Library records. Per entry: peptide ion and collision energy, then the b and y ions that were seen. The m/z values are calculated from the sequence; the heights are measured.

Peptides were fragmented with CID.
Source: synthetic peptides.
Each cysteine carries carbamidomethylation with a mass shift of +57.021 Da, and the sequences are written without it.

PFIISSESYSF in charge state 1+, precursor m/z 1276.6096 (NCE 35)
1111.531	100 = b10+
1024.499	77 = b9+
861.435	63 = b8+
774.403	60 = b7+
558.329	44 = b5+
471.297	34 = b4+
806.320	27 = y7+
919.404	27 = y8+
645.361	13 = b6+
358.213	9 = b3+
719.288	9 = y6+
1032.488	8 = y9+
632.256	6 = y5+
503.214	3 = y4+
416.182	2 = y3+

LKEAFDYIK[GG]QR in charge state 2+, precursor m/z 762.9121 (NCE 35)
821.463	100 = y5+
706.370	80 = y10++
936.490	74 = y6+
1283.638	71 = y9+
1083.558	70 = y7+
545.315	67 = y3+
1154.595	59 = y8+
658.399	52 = y4+
704.361	52 = b6+
589.334	28 = b5+
980.509	26 = b8+
371.229	17 = b3+
642.323	17 = y9++
867.425	17 = b7+
442.266	14 = b4+
1222.647	13 = b9+
303.178	12 = y2+
675.856	12 = b10++
1350.705	12 = b10+
242.186	11 = b2+
577.801	7 = y8++
468.749	6 = y6++
352.684	5 = b6++
542.283	5 = y7++
490.758	4 = b8++
611.827	4 = b9++
411.235	3 = y5++

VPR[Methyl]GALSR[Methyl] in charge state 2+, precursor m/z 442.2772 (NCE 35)
517.309	100 = y5+
304.698	98 = b6++
424.267	65 = b4+
695.420	58 = b7+
189.135	51 = y1+
608.388	46 = b6+
392.743	25 = y7++
276.167	24 = y2+
344.217	19 = y6++
367.245	15 = b3+
212.637	14 = b4++
259.158	12 = y5++
460.288	9 = y4+
389.251	7 = y3+
197.128	6 = b2+
348.214	6 = b7++
495.304	6 = b5+
248.156	3 = b5++
230.648	1 = y4++
687.426	1 = y6+

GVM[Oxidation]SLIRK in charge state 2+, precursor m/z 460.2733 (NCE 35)
382.228	100 = y6++
616.414	48 = y5+
431.763	39 = y7++
416.298	27 = y3+
763.449	21 = y6+
617.333	18 = b6+
529.382	15 = y4+
303.214	12 = y2+
304.133	12 = b3+
773.434	12 = b7+
157.097	9 = b2+
147.113	6 = y1+
387.221	3 = b7++
504.249	3 = b5+

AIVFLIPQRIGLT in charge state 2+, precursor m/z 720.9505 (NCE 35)
784.468	100 = y7+
657.433	66 = b6+
661.421	45 = b12++
544.349	24 = b5+
604.879	17 = b11++
897.552	16 = y8+
628.890	11 = y11++
1151.730	7 = b10+
685.432	6 = y12++
431.265	5 = b4+
559.356	5 = y5+
579.356	5 = y10++
1010.636	5 = y9+
1208.751	5 = b11+
519.827	4 = b9++
1038.646	4 = b9+
1157.704	4 = y10+
403.255	3 = y4+
576.369	3 = b10++
882.545	3 = b8+
284.197	2 = b3+
687.415	2 = y6+
233.150	1 = y2+
344.211	1 = y6++
449.279	1 = y8++
505.821	1 = y9++
754.486	1 = b7+

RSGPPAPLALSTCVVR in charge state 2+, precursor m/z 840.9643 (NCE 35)
776.441	100 = b8+
480.785	52 = b10++
1506.810	52 = b15+
1115.624	48 = y10+
1437.788	41 = y14+
1524.820	41 = y15+
690.887	37 = y13++
566.305	33 = b6+
960.562	33 = b10+
1380.767	33 = y13+
762.914	26 = y15++
847.478	26 = b9+
1047.595	22 = b11+
1407.741	22 = b14+
524.301	19 = b11++
533.286	19 = y4+
719.398	19 = y14++
721.366	19 = y6+
753.909	19 = b15++
905.487	19 = y8+
1148.642	19 = b12+
424.243	15 = b9++
634.334	15 = y5+
663.357	15 = b7+
704.374	15 = b14++
1186.661	15 = y11+
1283.714	15 = y12+
373.256	11 = y3+
509.789	11 = y9++
558.316	11 = y10++
574.825	11 = b12++
642.361	11 = y12++
834.450	11 = y7+
1308.673	11 = b13+
301.162	7 = b3+
453.247	7 = y8++
495.267	7 = b5+
593.834	7 = y11++
654.840	7 = b13++
1018.571	7 = y9+